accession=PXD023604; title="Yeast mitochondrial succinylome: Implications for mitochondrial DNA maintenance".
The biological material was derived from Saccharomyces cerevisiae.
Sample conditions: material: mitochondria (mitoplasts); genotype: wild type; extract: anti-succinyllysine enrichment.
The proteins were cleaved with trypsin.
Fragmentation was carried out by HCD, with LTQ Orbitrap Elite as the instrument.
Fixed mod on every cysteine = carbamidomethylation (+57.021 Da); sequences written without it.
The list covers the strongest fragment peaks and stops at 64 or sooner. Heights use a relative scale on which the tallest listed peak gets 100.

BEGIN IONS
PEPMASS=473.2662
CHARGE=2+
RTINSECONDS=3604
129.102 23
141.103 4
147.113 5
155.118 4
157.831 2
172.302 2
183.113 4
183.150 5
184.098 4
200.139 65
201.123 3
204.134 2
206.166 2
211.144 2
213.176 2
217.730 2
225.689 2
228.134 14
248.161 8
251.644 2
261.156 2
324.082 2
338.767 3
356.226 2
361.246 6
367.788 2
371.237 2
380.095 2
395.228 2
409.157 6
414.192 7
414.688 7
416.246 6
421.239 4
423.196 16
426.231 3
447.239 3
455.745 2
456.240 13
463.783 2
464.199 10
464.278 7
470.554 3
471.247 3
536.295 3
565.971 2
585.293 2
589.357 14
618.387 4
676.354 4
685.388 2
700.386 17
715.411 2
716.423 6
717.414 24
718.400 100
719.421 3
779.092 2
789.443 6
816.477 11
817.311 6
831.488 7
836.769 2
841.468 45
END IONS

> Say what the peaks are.
y5 718.40, a2 200.14, y1-H2O 129.10, y5-H2O 700.39, y4 589.36, b2 228.13, y2 248.16, y6 831.49, y6++ 416.25, y3 361.25, y1 147.11, internal IEK[Succinyl] 471.25, b4 585.29

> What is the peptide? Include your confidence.
NIEK[Succinyl]ITK
Confidence: 99%
Other candidates: none

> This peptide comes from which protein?
ATP synthase subunit gamma, mitochondrial (ATP3, P38077), residues 48 to 54.

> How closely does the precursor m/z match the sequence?
Theoretical m/z 473.2662; mass error 0.0 ppm.

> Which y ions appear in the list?
y1, y2, y3, y4, y5 and y6.